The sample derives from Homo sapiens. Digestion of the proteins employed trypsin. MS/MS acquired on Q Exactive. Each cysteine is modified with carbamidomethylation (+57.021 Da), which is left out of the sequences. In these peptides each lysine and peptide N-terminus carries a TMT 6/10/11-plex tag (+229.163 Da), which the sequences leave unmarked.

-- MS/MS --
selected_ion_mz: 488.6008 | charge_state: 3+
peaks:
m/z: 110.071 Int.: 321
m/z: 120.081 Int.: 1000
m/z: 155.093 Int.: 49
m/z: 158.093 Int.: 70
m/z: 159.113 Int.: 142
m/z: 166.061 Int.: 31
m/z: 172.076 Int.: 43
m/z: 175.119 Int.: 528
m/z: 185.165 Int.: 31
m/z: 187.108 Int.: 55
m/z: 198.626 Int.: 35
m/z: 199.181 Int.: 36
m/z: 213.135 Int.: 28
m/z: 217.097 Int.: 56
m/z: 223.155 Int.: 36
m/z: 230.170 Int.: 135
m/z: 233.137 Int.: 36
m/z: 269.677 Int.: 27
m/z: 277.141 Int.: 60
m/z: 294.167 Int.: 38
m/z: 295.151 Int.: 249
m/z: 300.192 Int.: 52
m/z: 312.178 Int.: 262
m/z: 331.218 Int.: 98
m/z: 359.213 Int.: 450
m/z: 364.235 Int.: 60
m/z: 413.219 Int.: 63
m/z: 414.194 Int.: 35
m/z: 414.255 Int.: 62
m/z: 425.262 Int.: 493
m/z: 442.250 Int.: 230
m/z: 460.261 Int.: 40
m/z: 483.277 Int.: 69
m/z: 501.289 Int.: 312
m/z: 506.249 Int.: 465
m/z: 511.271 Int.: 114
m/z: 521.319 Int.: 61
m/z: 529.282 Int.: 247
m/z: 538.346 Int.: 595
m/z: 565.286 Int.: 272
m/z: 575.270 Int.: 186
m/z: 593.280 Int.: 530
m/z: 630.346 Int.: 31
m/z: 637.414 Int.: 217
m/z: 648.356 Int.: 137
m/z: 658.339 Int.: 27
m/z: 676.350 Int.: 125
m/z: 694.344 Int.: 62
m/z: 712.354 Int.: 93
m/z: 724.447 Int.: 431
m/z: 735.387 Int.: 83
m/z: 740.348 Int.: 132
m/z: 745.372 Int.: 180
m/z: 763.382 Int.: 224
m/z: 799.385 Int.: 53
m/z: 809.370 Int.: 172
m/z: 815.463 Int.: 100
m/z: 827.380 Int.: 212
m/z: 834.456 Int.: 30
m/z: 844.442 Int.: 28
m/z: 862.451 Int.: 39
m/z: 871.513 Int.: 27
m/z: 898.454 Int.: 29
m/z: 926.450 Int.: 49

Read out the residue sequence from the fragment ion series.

A neutral mass of 1462.781 Da follows from the precursor at m/z 488.6008 with charge 3+.

y ions: C-terminus first, starting mass water plus a proton (19.018):
y1 175.119: +156.101 = R
y2 312.178: +137.059 = H
y3 425.262: +113.084 = L/I
y4 538.346: +113.084 = L/I
y5 637.414: +99.068 = V
y6 724.447: +87.033 = S
y7 871.513: +147.066 = F
The whole peptide (MH+) lies 592.27 above the last y ion, matching residues not identified by this step

Stepping through the b ions from the N-terminus, beginning from a proton (1.007):
b1 359.213: +358.206 = E with the terminal +229.16
b2 506.249: +147.036 = M(+15.99)
b3 593.280: +87.031 = S
b4 740.348: +147.068 = F
b5 827.380: +87.032 = S
b6 926.450: +99.070 = V

Matched peptide: EM[Oxidation]SFSVLLHR. Calculated mass: 1462.781 Da. The steps do not tell L from I, so the letters chosen there are not shown by the ladders.

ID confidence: 99%
Fragment matches:
| m/z | ion |
|---|---|
| 175.119 | y1 |
| 312.178 | y2 |
| 425.262 | y3 |
| 213.135 | y3(2+) |
| 538.346 | y4 |
| 269.677 | y4(2+) |
| 637.414 | y5 |
| 724.447 | y6 |
| 871.513 | y7 |
| 359.213 | b1 |
| 506.249 | b2 |
| 593.280 | b3 |
| 740.348 | b4 |
| 827.380 | b5 |
| 926.450 | b6 |
| 158.093 | y1-NH3 |
| 294.167 | y2-H2O |
| 295.151 | y2-NH3 |
| 521.319 | y4-NH3 |
| 442.250 | b2-CH4SO |
| 529.282 | b3-CH4SO |
| 575.270 | b3-H2O |
| 676.350 | b4-CH4SO |
| 763.382 | b5-CH4SO |
| 809.370 | b5-H2O |
| 862.451 | b6-CH4SO |
| 331.218 | a1 |
| 565.286 | a3 |
| 712.354 | a4 |
| 799.385 | a5 |
| 898.454 | a6 |
| 159.113 | int(SV-CO) |
| 187.108 | int(SV) |
| 300.192 | int(SVL) |
| 364.235 | int(LLH) |
| 110.071 | imm(H) |
| 120.081 | imm(F) |
| 230.170 | tag ion |